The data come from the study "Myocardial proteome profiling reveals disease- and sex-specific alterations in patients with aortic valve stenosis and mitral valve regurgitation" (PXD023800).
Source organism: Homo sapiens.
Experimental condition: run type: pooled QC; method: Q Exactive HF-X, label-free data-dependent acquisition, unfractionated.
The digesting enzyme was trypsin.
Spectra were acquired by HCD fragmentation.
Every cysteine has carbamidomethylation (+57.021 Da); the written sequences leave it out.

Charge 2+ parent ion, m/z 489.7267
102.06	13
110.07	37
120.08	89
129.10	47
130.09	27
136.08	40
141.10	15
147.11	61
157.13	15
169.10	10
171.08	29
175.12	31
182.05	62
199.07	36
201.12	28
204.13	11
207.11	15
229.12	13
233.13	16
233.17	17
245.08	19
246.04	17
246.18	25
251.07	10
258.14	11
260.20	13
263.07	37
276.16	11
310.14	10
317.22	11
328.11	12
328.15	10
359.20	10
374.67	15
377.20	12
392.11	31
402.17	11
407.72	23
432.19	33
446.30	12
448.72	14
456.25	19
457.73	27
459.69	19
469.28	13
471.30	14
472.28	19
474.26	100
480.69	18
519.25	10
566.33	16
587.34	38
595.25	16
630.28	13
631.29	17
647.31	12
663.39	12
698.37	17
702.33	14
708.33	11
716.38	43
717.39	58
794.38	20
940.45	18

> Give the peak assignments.
y1 +K: 147.11
y3 +TE: 377.20
y4 +P: 474.26
y5 +L: 587.34
y6 +E: 716.38
b2 +DM(+15.99): 263.07
b3 +E: 392.11
y1-H2O: 129.10
y1-NH3: 130.09
y2-H2O: 258.14
y3-H2O: 359.20
y4-H2O: 456.25
y4-NH3++: 229.12
y6-H2O: 698.37
b2-CH4SO: 199.07
b3-CH4SO: 328.11
precursor-CH4SO++: 457.73
internal PTE-H2O: 310.14
internal PTE: 328.15
immonium E: 102.06

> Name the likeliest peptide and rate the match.
DM(+15.99)ELPTEK [99%]

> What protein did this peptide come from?
Microtubule-associated protein 4 (MAP4, P27816), residues 305 to 312.

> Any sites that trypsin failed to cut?
Missed cleavages: none.

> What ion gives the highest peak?
The identity of the m/z 474.26 peak is y4: the last 4 residues (PTEK), charge 1+.

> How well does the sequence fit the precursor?
The computed m/z is 489.7261; the error is therefore +1.3 ppm.